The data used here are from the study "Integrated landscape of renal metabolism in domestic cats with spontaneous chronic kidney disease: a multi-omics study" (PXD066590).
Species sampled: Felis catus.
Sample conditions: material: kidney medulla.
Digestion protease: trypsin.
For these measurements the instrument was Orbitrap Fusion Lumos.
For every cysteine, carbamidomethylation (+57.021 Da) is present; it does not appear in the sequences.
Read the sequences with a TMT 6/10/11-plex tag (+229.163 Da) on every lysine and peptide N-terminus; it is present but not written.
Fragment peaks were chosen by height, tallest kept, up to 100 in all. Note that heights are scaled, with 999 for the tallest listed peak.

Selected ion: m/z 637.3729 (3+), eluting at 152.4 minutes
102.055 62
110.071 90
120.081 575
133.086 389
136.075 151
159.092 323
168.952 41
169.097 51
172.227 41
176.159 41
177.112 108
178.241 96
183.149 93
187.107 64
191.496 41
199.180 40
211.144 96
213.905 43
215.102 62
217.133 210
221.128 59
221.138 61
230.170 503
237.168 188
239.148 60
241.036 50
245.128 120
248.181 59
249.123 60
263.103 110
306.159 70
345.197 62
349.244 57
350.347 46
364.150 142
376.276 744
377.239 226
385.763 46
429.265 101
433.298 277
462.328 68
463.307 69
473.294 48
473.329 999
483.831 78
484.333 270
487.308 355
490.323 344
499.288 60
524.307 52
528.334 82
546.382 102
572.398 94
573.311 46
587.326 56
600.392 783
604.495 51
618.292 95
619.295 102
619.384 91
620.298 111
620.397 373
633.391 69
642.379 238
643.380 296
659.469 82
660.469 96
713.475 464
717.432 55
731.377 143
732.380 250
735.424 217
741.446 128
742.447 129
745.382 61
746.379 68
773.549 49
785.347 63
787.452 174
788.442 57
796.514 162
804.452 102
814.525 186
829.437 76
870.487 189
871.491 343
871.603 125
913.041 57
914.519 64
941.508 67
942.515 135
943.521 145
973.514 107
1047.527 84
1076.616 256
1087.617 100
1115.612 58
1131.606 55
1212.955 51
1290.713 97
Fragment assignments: {"y1": 376.276, "y2": 473.329, "y2^2": 237.168, "y3": 620.397, "y4": 735.424, "b3": 487.308, "b4": 600.392, "b5": 713.475, "b6": 814.525, "b8": 1076.616, "b10": 1290.713, "b6-H2O": 796.514, "a4": 572.398, "internal TFD": 364.150, "imm F": 120.081, "whole tag": 230.170}
Best hit: GSLIITFDVDFPK (0.99)
Modifications: only the fixed ones
Molecular formula: C85[13C]8H146N16[15N]2O24
Precursor error: +0.1 ppm
Backbone bonds with an ion: 9 of 12
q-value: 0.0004
Protein: DnaJ homolog subfamily B member 11 (DNAJB11, A0ABI7Z6K5)
Residues: 316-328
Measured neutral mass: 1909.097 Da
Residues the ladder does not order: G1-L3, F7-D8